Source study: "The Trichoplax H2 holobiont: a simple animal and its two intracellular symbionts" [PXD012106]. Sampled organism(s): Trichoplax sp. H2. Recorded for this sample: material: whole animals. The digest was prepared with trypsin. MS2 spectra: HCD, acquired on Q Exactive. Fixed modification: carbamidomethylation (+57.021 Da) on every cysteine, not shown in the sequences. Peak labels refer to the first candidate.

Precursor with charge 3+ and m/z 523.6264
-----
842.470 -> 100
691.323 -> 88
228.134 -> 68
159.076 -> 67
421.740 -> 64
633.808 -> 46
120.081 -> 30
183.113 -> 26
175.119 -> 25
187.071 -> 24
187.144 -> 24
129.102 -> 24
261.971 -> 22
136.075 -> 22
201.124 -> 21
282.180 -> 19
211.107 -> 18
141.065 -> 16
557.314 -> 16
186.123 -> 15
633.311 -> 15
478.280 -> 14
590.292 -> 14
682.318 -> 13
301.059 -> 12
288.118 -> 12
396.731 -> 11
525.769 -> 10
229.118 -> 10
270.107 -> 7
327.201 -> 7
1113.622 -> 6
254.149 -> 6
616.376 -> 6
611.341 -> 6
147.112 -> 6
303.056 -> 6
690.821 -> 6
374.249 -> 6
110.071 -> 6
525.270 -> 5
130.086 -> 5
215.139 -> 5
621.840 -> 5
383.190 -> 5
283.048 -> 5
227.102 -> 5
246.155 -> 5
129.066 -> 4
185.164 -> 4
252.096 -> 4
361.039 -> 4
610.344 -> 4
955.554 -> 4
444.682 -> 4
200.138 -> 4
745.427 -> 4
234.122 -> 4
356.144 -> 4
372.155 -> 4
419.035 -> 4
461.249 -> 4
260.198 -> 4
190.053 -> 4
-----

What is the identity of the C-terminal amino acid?
Arginine [R].

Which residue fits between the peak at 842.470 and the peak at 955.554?
Delta = 113.084; match: leucine or isoleucine (L/I) (residue mass 113.084).

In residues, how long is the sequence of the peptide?
Its length is 14 residues.

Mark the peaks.
175.119 -> y1 +R, 246.155 -> y2 +A, 374.249 -> y3 +K, 616.376 -> y5 +EI, 842.470 -> y7 +PE, 421.740 -> y7 2+, 955.554 -> y8 +L, 478.280 -> y8 2+, 1113.622 -> y10 +GT, 557.314 -> y10 2+, 621.840 -> y11 2+ +E, 228.134 -> b2 +LN, 327.201 -> b3 +V, 211.107 -> b2-NH3, 200.138 -> a2, 270.107 -> internal EGT-H2O, 288.118 -> internal EGT, 356.144 -> internal PEE

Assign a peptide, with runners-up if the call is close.
LNVEGTLPEEIKAR (0.99)

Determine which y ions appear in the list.
y1, y2, y3, y5, y7, y8, y10 and y11.

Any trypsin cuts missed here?
Cleavage was missed after K12, for a total of 1.

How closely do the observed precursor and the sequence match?
By calculation the m/z is 523.6263, which means an error of +0.3 ppm.

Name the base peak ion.
m/z 842.470, ion y7, the last 7 residues (PEEIKAR), charge 1+.